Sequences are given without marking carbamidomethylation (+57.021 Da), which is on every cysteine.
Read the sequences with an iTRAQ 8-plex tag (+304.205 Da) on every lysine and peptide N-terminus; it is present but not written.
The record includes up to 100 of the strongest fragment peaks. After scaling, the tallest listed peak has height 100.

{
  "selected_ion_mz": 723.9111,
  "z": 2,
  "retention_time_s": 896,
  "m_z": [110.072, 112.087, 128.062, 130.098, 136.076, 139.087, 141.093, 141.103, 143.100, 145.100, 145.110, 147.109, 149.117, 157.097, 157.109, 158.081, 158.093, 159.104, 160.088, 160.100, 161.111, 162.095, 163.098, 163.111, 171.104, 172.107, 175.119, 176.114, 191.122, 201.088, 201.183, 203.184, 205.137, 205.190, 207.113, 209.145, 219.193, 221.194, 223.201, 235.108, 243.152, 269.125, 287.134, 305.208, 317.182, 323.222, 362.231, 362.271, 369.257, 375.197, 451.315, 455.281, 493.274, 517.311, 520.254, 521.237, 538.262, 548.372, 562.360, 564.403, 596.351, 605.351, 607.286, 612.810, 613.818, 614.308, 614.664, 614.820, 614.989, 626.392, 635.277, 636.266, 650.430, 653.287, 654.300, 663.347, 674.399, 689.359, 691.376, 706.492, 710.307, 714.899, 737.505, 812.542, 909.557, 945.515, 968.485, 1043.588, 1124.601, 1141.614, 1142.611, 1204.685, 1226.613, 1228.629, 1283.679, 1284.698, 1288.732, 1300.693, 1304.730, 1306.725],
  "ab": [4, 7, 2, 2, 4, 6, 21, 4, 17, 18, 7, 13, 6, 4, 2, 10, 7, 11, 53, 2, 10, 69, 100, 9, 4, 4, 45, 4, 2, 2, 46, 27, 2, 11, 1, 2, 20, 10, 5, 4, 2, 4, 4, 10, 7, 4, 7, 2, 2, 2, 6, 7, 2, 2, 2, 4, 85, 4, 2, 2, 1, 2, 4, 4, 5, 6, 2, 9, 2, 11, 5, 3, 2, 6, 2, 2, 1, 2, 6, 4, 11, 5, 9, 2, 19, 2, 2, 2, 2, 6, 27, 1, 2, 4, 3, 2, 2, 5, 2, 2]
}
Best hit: KGN[Deamidated]YAER
Confidence in the match: almost certain, 99%
Modified residues: deamidation on N3; Calculated monoisotopic mass: 1445.8088 Da; Mass error: -0.8 ppm; Precursor neutral mass: 1445.808 Da; Order not shown by the fragments: A5-E6
Peak annotations: 538.262 = y4; 175.119 = y1; 909.557 = b3; 710.307 = y6; 737.505 = b1; 112.087 = Imm-R-NH3; 158.093 = y1-NH3; 653.287 = y5; 714.899 = precursor-H2O++; 635.277 = y5-H2O; 521.237 = y4-NH3; 287.134 = y2-NH3; 136.076 = Imm-Y; 636.266 = y5-NH3; 375.197 = y3; 157.109 = y1-H2O; 520.254 = y4-H2O

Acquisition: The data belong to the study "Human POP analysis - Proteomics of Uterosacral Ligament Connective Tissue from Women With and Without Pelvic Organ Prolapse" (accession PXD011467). This sample is of Homo sapiens origin. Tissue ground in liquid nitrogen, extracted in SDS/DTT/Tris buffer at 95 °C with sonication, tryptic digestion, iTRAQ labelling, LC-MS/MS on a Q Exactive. The sample: material: uterosacral ligament connective tissue. The digest was prepared with trypsin. The instrument was Q Exactive.